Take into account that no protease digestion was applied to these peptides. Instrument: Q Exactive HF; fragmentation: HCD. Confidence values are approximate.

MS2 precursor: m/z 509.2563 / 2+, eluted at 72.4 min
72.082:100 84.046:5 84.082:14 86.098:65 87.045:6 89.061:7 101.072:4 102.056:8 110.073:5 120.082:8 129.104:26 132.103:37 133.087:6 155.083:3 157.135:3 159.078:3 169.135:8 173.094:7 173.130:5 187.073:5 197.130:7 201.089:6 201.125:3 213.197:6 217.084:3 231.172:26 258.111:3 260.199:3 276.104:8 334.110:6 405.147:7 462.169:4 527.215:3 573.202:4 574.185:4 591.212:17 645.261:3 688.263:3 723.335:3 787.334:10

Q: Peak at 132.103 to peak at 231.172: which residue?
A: The observed gap, 99.069, agrees with the residue mass of valine (V), 99.068.

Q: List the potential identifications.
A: GEM[+15.9949]QEPVVL, 99%

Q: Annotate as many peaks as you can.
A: {"72.082": "imm. V", "84.046": "imm. E-H2O", "86.098": "imm. L/I", "101.072": "imm. Q", "102.056": "imm. E", "132.103": "y1", "159.078": "a2", "169.135": "int(PV-CO)", "187.073": "b2", "197.130": "int(PV)", "231.172": "y2", "258.111": "int(QE)", "276.104": "int(M[+15.9949]Q)", "334.110": "b3", "405.147": "int(EM[+15.9949]Q)", "462.169": "b4", "527.215": "b5-CH4SO", "573.202": "b5-H2O", "574.185": "b5-NH3", "591.212": "b5", "688.263": "b6", "723.335": "b7-CH4SO", "787.334": "b7"}

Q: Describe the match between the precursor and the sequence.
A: The calculated m/z is 509.2497, so the error is +13.0 ppm.